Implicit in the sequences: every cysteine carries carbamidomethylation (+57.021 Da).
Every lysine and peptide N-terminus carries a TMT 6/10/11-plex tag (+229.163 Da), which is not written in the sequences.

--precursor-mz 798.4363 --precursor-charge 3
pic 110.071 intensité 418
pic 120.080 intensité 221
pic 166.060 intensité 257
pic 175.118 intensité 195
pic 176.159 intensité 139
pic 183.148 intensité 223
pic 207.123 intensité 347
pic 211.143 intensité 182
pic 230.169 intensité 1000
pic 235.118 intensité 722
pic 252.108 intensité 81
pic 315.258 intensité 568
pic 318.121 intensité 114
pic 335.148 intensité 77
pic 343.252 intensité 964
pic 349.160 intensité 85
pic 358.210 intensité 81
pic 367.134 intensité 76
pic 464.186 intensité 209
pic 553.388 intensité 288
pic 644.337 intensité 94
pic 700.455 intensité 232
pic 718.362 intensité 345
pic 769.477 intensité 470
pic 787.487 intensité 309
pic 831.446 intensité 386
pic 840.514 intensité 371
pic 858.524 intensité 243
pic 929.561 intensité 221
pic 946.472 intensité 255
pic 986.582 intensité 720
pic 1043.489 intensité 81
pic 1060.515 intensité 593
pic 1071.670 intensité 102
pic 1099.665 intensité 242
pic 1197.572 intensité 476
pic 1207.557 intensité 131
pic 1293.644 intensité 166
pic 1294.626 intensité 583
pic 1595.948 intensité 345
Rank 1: IPIFSAAGLPHNDIAAQICR (confidence 0.99)
Elemental formula: C104[13C]4H174N29[15N]O29S
Theoretical neutral mass: 2392.2888 Da
Mass error: -0.7 ppm
Intensity explained: 91%
Source protein: Vacuolar proton pump subunit B (NEMVEDRAFT_v1g99968, A7S0L1)
Organism: Nematostella vectensis
Annotated peaks: 230.169 [tag ion], 343.252 [b1], 235.118 [PH internal], 986.582 [b8], 1060.515 [y9], 1294.626 [y11], 315.258 [a1], 1197.572 [y10], 769.477 [b5-18], 110.071 [Imm-H], 831.446 [y7], 840.514 [b6-18], 207.123 [PH-28 internal], 718.362 [y6], 787.487 [b5], 553.388 [b3], 946.472 [y8], 858.524 [b6], 1099.665 [b9], 700.455 [b4], 183.148 [PI-28 internal], 929.561 [b7], 120.080 [Imm-F], 464.186 [PHND internal], 175.118 [y1], 211.143 [PI internal], 318.121 [y2-17], 1071.670 [a9], 349.160 [PHN internal], 252.108 [HN internal], 1043.489 [y9-17], 358.210 [PIF internal], 335.148 [y2], 367.134 [HND internal]

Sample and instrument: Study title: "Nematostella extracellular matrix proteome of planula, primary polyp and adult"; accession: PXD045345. The sample was obtained from Nematostella vectensis. Experimental condition: material: decellularized mesoglea (extracellular matrix). Protein cleavage by trypsin. Instrument for these spectra: Q Exactive.